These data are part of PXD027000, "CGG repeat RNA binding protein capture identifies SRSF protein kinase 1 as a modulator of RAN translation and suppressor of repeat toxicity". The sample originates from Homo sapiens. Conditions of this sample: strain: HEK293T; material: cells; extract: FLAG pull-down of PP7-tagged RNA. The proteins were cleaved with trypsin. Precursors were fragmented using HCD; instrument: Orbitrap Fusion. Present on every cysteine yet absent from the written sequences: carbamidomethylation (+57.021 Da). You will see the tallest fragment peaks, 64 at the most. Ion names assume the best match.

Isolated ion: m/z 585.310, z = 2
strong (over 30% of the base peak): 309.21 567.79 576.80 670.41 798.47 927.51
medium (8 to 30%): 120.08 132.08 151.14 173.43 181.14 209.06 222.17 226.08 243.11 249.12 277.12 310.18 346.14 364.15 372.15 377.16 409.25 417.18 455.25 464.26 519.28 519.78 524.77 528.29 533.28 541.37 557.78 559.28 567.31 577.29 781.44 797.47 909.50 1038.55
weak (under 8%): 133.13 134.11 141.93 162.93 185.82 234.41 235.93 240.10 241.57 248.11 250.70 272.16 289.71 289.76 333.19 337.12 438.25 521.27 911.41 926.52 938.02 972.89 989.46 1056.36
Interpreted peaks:
181.14	y1+ +R(+6.02)
310.18	y2+ +E
409.25	y3+ +V
541.37	y4+ +K(+4.03)
670.41	y5+ +E
798.47	y6+ +Q
927.51	y7+ +E
464.26	y7++
528.29	y8++ +Q
243.11	b2+ +NQ
372.15	b3+ +E
781.44	y6-NH3+
909.50	y7-H2O+
455.25	y7-H2O++
1038.55	y8-NH3+
519.28	y8-H2O++
519.78	y8-NH3++
226.08	b2-NH3+
576.80	prec-NH3++
Peptide call: NQEQEK(+4.03)VER(+6.02) (confidence 99%)
Mods: a SILAC label on K6 and a heavy SILAC label on R9 | Matched intensity: 49% | Bond coverage: 8 of 8 | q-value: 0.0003 | Measured neutral mass: 1168.605 Da